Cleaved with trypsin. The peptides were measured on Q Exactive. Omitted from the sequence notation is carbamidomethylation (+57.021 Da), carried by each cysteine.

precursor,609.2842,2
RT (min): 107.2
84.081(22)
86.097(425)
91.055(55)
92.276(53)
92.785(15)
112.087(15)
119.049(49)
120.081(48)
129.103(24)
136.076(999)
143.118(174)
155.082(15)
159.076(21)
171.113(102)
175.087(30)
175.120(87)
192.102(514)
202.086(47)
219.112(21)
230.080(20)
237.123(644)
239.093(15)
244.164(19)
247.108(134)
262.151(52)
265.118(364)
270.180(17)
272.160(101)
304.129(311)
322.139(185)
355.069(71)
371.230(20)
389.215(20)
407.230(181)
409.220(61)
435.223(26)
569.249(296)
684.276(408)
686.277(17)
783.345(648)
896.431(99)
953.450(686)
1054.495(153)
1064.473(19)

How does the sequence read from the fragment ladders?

The precursor is at m/z 609.2842, its charge is 2+, and its neutral mass is 1216.554 Da.

Reading from the C-terminal end, the y series starts at water plus a proton (19.018):
y1 175.120: +156.102 = R
y2 262.151: +87.031 = S
y3 409.220: +147.069 = F
y4 569.249: +160.029 = C(+57.02)
y5 684.276: +115.027 = D
y6 783.345: +99.069 = V
y7 896.431: +113.086 = L/I
y8 953.450: +57.019 = G
y9 1054.495: +101.045 = T
The whole peptide (MH+) lies 163.07 above the last y ion, matching Y

b ladder, read from the N-terminal end, beginning with a proton (1.007):
b2 265.118: +264.111 = a gap that fits T + Y (order open)
b3 322.139: +57.021 = G
b4 435.223: +113.084 = L/I

We match the spectrum to YTGIVDCFSR, calculated mass 1216.555 Da. These steps cannot tell L from I.

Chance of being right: 0.99
Fragment ions: imm. L/I at 86.097; imm. R-NH3 at 112.087; imm. F at 120.081; imm. Y at 136.076; int GI-CO at 143.118; int TG at 159.076; int GI at 171.113; y1 at 175.120; a2 at 237.123; b2-H2O at 247.108; y2 at 262.151; b2 at 265.118; int GIV at 270.180; int TGI at 272.160; b3-H2O at 304.129; b3 at 322.139; int TGIV at 371.230; a4 at 407.230; y3 at 409.220; b4 at 435.223; y4 at 569.249; y5 at 684.276; y6 at 783.345; y7 at 896.431; y8 at 953.450; y9 at 1054.495